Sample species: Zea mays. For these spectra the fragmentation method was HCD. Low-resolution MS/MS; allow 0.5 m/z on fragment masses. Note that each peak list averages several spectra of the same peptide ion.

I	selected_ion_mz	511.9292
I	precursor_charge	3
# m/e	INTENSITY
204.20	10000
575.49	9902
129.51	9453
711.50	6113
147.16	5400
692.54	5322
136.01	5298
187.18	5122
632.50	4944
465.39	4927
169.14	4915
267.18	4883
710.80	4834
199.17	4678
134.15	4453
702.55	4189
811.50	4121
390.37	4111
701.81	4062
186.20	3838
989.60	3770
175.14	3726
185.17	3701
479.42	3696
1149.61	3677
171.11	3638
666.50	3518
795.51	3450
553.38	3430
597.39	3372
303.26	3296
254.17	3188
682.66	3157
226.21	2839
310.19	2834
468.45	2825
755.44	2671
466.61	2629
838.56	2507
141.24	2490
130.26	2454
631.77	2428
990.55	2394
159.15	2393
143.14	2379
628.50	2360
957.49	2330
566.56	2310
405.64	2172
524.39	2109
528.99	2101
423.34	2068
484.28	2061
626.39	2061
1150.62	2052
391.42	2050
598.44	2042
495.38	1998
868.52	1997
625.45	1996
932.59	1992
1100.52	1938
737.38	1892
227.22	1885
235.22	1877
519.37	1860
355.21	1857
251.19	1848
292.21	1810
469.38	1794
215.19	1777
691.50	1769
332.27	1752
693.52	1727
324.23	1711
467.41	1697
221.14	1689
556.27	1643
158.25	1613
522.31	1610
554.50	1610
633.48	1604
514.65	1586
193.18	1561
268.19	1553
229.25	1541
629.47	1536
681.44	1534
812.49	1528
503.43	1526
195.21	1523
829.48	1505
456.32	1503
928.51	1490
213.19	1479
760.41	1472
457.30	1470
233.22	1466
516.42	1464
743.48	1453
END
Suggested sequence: IGTIC[Carbamidomethyl]GHEIYSVGK
Conf.: 0.99
Modified residues: carbamidomethylation on C5; Theoretical neutral mass: 1532.7657 Da; Explained intensity: 31%; Cleavages seen: 12 of 13; Order taken from the database: T3-I4
Labelled peaks:
| m/z | ion |
|---|---|
| 136.01 | Y immonium |
| 143.14 | a2 |
| 147.16 | y1 |
| 171.11 | b2 |
| 186.20 | y2-H2O |
| 204.20 | y2 |
| 254.17 | b3-H2O |
| 303.26 | y3 |
| 390.37 | y4 |
| 495.38 | y9++ |
| 553.38 | y5 |
| 554.50 | y5 M+1 |
| 575.49 | y10++ |
| 666.50 | y6 |
| 682.66 | y12++ |
| 710.80 | y13++ |
| 795.51 | y7 |
| 868.52 | b8 |
| 932.59 | y8 |
| 989.60 | y9 |
| 990.55 | y9 M+1 |
| 1149.61 | y10 |
| 1150.62 | y10 M+1 |